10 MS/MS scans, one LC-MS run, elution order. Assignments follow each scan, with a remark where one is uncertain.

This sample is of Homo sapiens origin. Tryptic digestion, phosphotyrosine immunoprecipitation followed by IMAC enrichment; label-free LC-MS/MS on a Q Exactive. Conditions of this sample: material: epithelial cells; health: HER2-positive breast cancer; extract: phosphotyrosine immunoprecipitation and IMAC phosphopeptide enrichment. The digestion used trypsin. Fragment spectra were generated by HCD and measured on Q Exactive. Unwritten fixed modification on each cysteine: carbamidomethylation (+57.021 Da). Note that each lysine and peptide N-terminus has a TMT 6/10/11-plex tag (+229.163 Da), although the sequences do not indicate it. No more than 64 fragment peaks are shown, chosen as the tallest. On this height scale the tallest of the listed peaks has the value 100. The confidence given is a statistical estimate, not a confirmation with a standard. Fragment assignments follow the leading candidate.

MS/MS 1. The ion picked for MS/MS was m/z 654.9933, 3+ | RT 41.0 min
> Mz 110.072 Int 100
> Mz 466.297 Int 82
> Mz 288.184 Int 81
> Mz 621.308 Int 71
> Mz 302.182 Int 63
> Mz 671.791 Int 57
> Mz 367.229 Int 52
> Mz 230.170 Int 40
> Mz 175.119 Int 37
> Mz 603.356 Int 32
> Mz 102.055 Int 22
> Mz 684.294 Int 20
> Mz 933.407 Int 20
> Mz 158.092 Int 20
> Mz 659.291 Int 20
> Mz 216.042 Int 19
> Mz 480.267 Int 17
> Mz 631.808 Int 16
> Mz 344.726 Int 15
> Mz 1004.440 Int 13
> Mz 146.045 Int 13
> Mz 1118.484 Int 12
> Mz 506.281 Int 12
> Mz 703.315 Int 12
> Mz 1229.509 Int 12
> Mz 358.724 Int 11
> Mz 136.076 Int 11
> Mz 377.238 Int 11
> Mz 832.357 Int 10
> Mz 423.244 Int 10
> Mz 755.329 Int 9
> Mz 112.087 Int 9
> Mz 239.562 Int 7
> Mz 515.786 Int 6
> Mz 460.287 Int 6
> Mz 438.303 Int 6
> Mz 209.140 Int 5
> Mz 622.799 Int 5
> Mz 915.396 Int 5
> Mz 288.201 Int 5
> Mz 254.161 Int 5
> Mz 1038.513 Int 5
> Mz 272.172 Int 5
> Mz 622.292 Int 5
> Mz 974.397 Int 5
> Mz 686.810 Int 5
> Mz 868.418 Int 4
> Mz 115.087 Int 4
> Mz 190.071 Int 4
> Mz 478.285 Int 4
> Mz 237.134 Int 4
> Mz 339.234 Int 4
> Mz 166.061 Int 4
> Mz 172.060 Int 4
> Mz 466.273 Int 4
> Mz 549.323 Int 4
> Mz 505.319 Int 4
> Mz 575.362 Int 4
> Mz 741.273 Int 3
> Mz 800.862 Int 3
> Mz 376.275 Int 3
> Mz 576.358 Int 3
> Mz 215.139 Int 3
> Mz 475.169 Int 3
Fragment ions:
- Imm-E, 102.055
- Imm-H, 110.072
- Imm-R-NH3, 112.087
- Imm-Y, 136.076
- y1-NH3, 158.092
- y1, 175.119
- int(VH-CO), 209.140
- int(TL), 215.139
- Imm-Y(ph), 216.042
- cleaved tag, 230.170
- int(VH), 237.134
- y2, 288.201
- b3^2+, 302.182
- a1, 339.234
- b4^2+, 358.724
- b1, 367.229
- b5^2+, 423.244
- a2, 438.303
- y4, 460.287
- b2, 466.297
- b6^2+, 480.267
- b7^2+, 515.786
- a3, 575.362
- b3, 603.356
- y5, 703.315
- y6, 832.357
- y7-H2O, 915.396
- y7, 933.407
- y8, 1004.440
- y9, 1118.484
- y10-H2O, 1229.509
ID: HVHLENATEY[Phospho]ATLR, very strong
PTMs: phosphorylation on Y10; Bonds covered: 12 of 13; Taxon: Homo sapiens

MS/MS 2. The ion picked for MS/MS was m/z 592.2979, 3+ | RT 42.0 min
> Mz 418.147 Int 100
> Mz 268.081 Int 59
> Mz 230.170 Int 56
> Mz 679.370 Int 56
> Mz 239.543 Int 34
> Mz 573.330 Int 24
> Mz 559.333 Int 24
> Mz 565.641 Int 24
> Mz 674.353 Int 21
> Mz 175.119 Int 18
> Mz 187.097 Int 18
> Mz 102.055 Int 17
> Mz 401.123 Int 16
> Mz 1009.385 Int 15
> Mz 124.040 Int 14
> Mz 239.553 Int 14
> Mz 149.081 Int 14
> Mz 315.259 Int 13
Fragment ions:
- Imm-E, 102.055
- y1, 175.119
- cleaved tag, 230.170
- a1, 315.259
- y2-NH3, 401.123
- y2, 418.147
- b3, 559.333
- b6^2+, 573.330
- b4, 674.353
- b8^2+, 679.370
ID: ISEDKNPDY[Phospho]R, very strong
PTMs: phosphorylation on Y9; Bonds covered: 5 of 9; Taxon: Homo sapiens

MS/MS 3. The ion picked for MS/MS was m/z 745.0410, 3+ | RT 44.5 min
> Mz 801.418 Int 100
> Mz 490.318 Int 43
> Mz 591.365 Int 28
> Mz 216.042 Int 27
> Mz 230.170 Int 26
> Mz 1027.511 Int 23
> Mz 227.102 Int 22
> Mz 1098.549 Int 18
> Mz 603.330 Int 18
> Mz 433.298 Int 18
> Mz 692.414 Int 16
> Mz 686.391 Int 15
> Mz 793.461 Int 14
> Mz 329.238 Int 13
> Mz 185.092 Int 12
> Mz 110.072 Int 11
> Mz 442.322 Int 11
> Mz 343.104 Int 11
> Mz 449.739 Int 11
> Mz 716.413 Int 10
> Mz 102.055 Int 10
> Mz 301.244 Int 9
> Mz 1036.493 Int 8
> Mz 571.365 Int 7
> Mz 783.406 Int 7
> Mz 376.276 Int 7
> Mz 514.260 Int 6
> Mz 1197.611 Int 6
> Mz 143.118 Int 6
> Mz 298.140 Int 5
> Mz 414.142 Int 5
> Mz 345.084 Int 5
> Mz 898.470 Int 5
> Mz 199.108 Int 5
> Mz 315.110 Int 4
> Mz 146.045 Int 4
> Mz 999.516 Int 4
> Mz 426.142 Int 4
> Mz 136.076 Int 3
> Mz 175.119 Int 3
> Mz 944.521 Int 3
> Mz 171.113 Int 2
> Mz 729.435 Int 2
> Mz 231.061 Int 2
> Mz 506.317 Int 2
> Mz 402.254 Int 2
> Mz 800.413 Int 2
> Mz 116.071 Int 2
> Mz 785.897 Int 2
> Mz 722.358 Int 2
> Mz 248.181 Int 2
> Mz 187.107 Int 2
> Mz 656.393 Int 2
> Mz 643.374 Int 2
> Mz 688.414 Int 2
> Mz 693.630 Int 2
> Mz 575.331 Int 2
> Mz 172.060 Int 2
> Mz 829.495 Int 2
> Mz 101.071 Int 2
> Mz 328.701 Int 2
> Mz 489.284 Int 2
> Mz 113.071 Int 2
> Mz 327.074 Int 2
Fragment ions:
- Imm-E, 102.055
- Imm-Y, 136.076
- int(AV-CO), 143.118
- int(AV), 171.113
- int(PE-CO), 199.108
- Imm-Y(ph), 216.042
- int(PE), 227.102
- cleaved tag, 230.170
- int(DD), 231.061
- int(PEA), 298.140
- a1, 301.244
- int(VY[Phospho]-CO), 315.110
- int(Y[Phospho]T-H2O), 327.074
- b1, 329.238
- int(VY[Phospho]), 343.104
- int(Y[Phospho]T), 345.084
- y1, 376.276
- int(AVY[Phospho]), 414.142
- y2, 433.298
- b2, 442.322
- y3, 490.318
- b3, 571.365
- y4, 591.365
- b4, 686.391
- y5, 692.414
- b5-H2O, 783.406
- y6, 793.461
- b5, 801.418
- b6, 898.470
- a7, 999.516
- b7, 1027.511
- y7, 1036.493
- b8, 1098.549
- b9, 1197.611
ID: VIEDDPEAVY[Phospho]TTTGGK, very strong
PTMs: phosphorylation on Y10; Bonds covered: 15 of 15; Taxon: Homo sapiens

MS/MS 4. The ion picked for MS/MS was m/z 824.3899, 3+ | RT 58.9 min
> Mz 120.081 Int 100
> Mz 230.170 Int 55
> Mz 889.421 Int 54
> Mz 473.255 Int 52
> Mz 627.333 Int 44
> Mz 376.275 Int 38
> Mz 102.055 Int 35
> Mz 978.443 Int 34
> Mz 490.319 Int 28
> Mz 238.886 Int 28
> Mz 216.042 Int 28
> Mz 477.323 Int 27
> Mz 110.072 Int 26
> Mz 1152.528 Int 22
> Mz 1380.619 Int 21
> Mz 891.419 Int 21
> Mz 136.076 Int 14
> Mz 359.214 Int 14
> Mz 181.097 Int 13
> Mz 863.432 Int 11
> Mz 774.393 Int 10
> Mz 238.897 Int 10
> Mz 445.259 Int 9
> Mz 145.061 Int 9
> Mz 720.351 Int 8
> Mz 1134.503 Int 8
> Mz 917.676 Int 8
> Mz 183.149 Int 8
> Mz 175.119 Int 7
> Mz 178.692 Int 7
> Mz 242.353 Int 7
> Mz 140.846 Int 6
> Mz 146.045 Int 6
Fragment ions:
- Imm-E, 102.055
- Imm-F, 120.081
- Imm-Y, 136.076
- int(SG), 145.061
- Imm-Y(ph), 216.042
- cleaved tag, 230.170
- b1, 359.214
- y1, 376.275
- a2, 445.259
- b2, 473.255
- y2, 477.323
- b4, 627.333
- y3, 720.351
- b5, 774.393
- b6, 889.421
- y5, 891.419
- y6, 978.443
- b11, 1380.619
ID: ENPGFDFSGAEISGNY[Phospho]TK, very strong
PTMs: phosphorylation on Y16; Bonds covered: 11 of 17; Taxon: Homo sapiens

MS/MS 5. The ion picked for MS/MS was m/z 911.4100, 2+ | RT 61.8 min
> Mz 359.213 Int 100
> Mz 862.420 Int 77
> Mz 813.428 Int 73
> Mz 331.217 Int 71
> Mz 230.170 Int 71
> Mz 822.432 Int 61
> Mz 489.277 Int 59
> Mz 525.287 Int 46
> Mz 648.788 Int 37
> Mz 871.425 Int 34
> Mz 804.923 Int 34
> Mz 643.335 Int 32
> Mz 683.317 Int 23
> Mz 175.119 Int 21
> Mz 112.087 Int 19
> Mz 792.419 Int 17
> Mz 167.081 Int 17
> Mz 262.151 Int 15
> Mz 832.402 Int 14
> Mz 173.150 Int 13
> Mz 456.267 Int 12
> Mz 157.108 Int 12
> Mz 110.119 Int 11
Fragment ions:
- Imm-R-NH3, 112.087
- y1-H2O, 157.108
- y1, 175.119
- cleaved tag, 230.170
- y2, 262.151
- a1, 331.217
- b1, 359.213
- b2, 456.267
- y4, 489.277
- b3-H3PO4, 525.287
- y11-H3PO4^2+, 683.317
- p-H3PO4^2+, 862.420
ID: EPS[Phospho]PVRY[Phospho]DNLSR, very strong
PTMs: phosphorylation on S3 and phosphorylation on Y7; Bonds covered: 5 of 11

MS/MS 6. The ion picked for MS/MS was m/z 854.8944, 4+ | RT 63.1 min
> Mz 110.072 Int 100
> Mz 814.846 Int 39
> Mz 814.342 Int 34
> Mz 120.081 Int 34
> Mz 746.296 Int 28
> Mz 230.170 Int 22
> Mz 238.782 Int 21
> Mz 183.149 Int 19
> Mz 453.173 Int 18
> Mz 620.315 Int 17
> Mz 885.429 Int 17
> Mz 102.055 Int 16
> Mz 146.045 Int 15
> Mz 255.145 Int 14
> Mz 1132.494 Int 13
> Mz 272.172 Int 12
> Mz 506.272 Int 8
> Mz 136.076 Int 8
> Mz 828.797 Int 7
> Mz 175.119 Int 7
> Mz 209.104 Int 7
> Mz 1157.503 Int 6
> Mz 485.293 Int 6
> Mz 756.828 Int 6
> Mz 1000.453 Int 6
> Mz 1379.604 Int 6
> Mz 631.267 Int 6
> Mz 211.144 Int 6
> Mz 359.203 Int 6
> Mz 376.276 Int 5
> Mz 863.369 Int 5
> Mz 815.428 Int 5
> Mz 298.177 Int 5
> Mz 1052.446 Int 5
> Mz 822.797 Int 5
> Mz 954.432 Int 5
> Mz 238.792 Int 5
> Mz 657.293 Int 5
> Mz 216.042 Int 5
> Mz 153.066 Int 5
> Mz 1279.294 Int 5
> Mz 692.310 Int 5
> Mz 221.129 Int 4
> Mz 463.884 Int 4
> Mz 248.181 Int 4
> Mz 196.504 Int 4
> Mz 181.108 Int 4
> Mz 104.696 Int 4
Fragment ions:
- Imm-E, 102.055
- Imm-H, 110.072
- Imm-F, 120.081
- Imm-Y, 136.076
- y1, 175.119
- int(HA-CO), 181.108
- int(PL-CO), 183.149
- int(HA), 209.104
- int(PL), 211.144
- Imm-Y(ph), 216.042
- cleaved tag, 230.170
- y2-NH3, 255.145
- y2, 272.172
- int(PLS), 298.177
- y3, 359.203
- int(HAED), 453.173
- y4, 506.272
- y5, 620.315
- b3, 631.267
- b10^2+, 692.310
- b4, 746.296
- b11^2+, 756.828
- b12^2+, 814.342
- b12^2+ isotope, 814.846
- y7, 885.429
- y8, 1000.453
- b8-H2O, 1157.503
- y11, 1379.604
ID: SY[Phospho]ADQSTLHAEDPLSITFMDQHNFSPR, very strong
PTMs: phosphorylation on Y2; Bonds covered: 13 of 26; Taxon: Homo sapiens

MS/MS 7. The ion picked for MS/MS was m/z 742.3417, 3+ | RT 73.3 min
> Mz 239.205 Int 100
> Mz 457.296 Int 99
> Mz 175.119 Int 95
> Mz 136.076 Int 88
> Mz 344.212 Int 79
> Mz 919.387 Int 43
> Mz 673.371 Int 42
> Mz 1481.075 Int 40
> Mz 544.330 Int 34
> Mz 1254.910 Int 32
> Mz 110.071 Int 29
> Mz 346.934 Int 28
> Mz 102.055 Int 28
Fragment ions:
- Imm-E, 102.055
- Imm-Y, 136.076
- y1, 175.119
- b1, 344.212
- b2, 457.296
- b3, 544.330
- b4, 673.371
- y7, 919.387
ID: NLSEGNNANYTEY[Phospho]VATR, strong
PTMs: phosphorylation on Y13; Bonds covered: 6 of 16; Taxon: Homo sapiens

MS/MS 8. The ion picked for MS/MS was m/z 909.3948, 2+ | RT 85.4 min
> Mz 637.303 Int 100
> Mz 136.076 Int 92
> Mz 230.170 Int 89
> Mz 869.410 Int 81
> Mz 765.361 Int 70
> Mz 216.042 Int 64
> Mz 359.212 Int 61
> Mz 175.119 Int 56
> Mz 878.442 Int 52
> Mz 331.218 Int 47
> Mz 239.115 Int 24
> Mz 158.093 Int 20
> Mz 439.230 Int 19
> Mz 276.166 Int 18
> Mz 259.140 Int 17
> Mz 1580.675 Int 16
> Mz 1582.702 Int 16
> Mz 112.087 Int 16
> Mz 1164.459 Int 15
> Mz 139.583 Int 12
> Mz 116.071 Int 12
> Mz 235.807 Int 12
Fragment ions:
- Imm-R-NH3, 112.087
- Imm-Y, 136.076
- y1-NH3, 158.093
- y1, 175.119
- Imm-Y(ph), 216.042
- cleaved tag, 230.170
- y2-NH3, 259.140
- y2, 276.166
- a1, 331.218
- b1, 359.212
- y3, 439.230
- b3, 637.303
- b4, 765.361
- b5, 878.442
- y8-NH3, 1164.459
ID: EYDQLY[Phospho]EEYTR, very strong
PTMs: phosphorylation on Y6; Bonds covered: 7 of 10; Taxon: Homo sapiens

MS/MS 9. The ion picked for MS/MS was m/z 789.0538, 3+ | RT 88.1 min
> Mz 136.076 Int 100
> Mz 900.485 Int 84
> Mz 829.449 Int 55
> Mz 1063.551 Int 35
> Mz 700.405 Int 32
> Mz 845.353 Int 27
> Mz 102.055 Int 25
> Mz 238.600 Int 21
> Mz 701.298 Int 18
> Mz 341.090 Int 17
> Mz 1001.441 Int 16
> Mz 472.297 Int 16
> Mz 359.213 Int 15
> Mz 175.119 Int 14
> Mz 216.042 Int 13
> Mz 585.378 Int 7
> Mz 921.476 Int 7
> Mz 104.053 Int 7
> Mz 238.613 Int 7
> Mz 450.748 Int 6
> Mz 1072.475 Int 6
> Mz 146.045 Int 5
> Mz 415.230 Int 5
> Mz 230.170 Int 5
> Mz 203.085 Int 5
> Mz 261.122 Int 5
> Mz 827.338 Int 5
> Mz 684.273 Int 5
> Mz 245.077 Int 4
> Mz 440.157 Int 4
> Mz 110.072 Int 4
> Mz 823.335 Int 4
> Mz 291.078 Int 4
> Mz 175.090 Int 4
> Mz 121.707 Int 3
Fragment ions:
- Imm-E, 102.055
- Imm-M, 104.053
- Imm-Y, 136.076
- int(MA-CO), 175.090
- y1, 175.119
- int(MA), 203.085
- Imm-Y(ph), 216.042
- cleaved tag, 230.170
- int(DE), 245.077
- int(PY[Phospho]), 341.090
- b1, 359.213
- int(PY[Phospho]V), 440.157
- b2, 472.297
- b3, 585.378
- y5-NH3, 684.273
- b4, 700.405
- y5, 701.298
- y7-H2O, 827.338
- b5, 829.449
- y7, 845.353
- b6, 900.485
- y9, 1001.441
- b7, 1063.551
- y10, 1072.475
ID: EILDEAYVMAGVGSPY[Phospho]VSR, very strong
PTMs: phosphorylation on Y16; Bonds covered: 12 of 18; Taxon: Homo sapiens

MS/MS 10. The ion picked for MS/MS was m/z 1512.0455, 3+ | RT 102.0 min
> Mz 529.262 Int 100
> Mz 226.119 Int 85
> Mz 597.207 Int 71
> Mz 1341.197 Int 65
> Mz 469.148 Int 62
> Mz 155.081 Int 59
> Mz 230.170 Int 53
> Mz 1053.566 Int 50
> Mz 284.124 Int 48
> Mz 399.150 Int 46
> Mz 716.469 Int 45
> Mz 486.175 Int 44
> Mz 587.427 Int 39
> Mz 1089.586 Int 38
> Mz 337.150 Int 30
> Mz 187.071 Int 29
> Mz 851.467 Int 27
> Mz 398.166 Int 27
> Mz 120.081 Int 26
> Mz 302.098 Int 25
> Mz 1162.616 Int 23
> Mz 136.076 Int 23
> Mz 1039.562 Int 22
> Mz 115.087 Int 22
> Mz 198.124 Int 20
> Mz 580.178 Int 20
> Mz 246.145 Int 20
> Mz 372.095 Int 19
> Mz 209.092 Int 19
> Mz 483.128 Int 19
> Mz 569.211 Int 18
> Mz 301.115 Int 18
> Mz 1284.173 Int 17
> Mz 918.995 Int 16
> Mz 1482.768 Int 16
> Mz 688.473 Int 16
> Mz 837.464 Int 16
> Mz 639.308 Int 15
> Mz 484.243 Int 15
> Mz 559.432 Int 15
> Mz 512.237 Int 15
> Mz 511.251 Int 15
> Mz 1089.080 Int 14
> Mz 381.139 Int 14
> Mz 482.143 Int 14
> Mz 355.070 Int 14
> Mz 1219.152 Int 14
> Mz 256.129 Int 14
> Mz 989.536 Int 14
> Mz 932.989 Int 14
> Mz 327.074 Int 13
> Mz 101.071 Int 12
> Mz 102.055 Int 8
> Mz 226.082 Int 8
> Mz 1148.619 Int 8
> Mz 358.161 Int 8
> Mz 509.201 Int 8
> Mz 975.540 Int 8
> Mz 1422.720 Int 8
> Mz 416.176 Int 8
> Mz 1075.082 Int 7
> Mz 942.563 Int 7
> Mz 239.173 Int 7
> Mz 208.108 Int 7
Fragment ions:
- Imm-Q, 101.071
- Imm-E, 102.055
- Imm-F, 120.081
- Imm-Y, 136.076
- cleaved tag, 230.170
- y2, 246.145
- int(PGE), 284.124
- int(GEN), 301.115
- y3-NH3, 358.161
- int(PGEN), 398.166
- int(PQY[Phospho]), 469.148
- y5-H2O, 511.251
- y5-NH3, 512.237
- y5, 529.262
- a1, 559.432
- b1, 587.427
- int(PQY[Phospho]Q), 597.207
- y6-H2O, 639.308
- a2, 688.473
- b2, 716.469
- b10^2+, 851.467
- b11^2+, 932.989
- b4, 942.563
- b12^2+, 989.536
- b13^2+, 1053.566
- b14^2+, 1089.080
- b15^2+, 1162.616
- b16^2+, 1219.152
- b18^2+, 1341.197
- b19^2+, 1422.720
ID: KEPEERPTFEYLQAFLEDYFTSTEPQY[Phospho]QPGENL, weak; KEPEERPTFEYLQAFLEDYFTS[Phospho]TEPQYQPGENL, very weak; KEPEERPTFEYLQAFLEDYFTST[Phospho]EPQYQPGENL, very weak; KEPEERPTFEYLQAFLEDYFT[Phospho]STEPQYQPGENL, very weak
The peaks do not settle the modification site.
Taxon: Homo sapiens